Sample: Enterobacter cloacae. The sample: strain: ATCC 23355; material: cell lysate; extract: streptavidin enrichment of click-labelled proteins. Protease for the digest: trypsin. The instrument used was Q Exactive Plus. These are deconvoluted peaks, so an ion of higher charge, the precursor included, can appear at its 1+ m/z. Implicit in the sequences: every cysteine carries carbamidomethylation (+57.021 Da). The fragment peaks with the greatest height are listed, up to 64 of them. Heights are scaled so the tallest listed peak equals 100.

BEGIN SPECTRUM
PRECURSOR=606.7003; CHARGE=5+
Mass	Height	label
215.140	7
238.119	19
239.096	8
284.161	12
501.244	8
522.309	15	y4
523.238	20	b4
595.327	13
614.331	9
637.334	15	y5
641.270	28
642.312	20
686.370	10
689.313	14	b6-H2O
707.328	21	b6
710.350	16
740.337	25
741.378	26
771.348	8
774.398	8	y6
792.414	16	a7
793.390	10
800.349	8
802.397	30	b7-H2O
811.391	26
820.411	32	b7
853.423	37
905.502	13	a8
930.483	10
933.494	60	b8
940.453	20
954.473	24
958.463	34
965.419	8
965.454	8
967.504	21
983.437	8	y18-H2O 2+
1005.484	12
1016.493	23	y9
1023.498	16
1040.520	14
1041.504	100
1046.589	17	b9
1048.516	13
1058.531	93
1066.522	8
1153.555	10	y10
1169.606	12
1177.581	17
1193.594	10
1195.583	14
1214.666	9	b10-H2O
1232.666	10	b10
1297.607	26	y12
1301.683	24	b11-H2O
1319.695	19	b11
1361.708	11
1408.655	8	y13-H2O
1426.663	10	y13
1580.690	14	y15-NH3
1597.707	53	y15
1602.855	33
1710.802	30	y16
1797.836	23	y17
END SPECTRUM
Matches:
1) DRNHPSIIIWSLGNESGHGANHDALYR [99%]
Modified residues: none
Molecular formula: C131H197N43O41
Precursor error: -0.0 ppm
Explained intensity: 41%
Bonds covered: 15 of 26
Observed mass: 3028.465 Da